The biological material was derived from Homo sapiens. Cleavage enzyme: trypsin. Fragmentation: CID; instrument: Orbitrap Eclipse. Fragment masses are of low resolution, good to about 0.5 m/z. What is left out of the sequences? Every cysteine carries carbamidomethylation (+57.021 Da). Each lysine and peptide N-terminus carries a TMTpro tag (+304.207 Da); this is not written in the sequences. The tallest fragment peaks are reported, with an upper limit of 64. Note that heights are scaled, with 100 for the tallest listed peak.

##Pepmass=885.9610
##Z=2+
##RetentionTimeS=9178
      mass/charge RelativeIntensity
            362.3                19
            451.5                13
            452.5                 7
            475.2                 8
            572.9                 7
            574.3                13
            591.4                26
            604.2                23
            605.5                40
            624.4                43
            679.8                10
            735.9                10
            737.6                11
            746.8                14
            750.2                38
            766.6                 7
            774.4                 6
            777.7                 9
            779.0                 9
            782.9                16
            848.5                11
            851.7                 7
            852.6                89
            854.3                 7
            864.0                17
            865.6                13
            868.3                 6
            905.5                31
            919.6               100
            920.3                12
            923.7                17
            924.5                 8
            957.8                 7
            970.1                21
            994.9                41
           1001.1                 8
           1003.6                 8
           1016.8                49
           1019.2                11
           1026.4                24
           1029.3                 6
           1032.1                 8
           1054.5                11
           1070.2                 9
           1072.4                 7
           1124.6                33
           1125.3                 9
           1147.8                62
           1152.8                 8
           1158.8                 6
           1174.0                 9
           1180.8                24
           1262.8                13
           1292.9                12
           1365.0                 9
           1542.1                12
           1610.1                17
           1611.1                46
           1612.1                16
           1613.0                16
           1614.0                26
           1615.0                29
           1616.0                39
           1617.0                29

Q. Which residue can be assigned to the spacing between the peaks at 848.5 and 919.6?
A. The gap equals 71.1 and corresponds to alanine (A), which has a residue mass of 71.0.

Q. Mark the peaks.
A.
b1: 362.3
y8-H2O²⁺: 451.5
y5-NH3 or y10²⁺: 574.3
y5: 591.4
b3: 624.4
b4: 737.6
y6: 777.7
y7: 848.5
b5: 852.6
b6-H2O: 905.5
y8: 919.6
b6: 923.7
b6 13C: 924.5
b7: 994.9
y10: 1147.8
a8: 1152.8
b8: 1180.8
y11: 1262.8

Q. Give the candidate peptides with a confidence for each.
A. GFDLDAAWPTFAR 0.99

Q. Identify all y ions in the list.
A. y5, y6, y7, y8, y10 and y11.

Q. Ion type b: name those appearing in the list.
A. b1, b3, b4, b5, b6, b7 and b8.